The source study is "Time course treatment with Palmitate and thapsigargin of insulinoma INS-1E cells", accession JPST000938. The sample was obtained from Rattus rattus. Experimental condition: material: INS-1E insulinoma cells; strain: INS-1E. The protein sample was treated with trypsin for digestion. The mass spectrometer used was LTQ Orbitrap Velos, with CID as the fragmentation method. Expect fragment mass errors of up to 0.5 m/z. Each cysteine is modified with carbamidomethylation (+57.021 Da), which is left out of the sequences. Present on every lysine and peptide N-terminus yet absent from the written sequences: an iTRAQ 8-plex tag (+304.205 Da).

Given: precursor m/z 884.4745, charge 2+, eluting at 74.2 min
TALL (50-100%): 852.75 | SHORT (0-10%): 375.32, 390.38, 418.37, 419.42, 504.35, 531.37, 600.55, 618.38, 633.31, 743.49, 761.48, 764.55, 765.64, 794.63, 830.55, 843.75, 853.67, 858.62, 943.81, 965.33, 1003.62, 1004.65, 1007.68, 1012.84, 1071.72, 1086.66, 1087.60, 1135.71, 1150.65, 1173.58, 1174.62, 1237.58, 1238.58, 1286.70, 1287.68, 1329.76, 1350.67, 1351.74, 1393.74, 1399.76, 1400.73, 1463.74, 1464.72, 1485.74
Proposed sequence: LLSM(+15.99)ELQEELSR
Est. probability: 0.90
Modifications: oxidation on M4; Precursor error: -2.6 ppm; Share of listed intensity explained: 19%; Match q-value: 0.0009; From protein: Canopy 4 homolog (Zebrafish) (Cnpy4, B1WC84); Position in protein: 49-60; Measured neutral mass: 1766.934 Da; Stretches of unproven order: E5-Q7, L10-R12
Fragment matches: 375.32 -> y3, 390.38 -> a1, 418.37 -> b1, 419.42 -> b1 13C, 504.35 -> y4, 531.37 -> b2, 618.38 -> b3, 633.31 -> y5, 1003.62 -> y8, 1004.65 -> y8 13C, 1135.71 -> b7, 1237.58 -> y10, 1238.58 -> y10 13C, 1350.67 -> y11, 1351.74 -> y11 13C, 1393.74 -> b9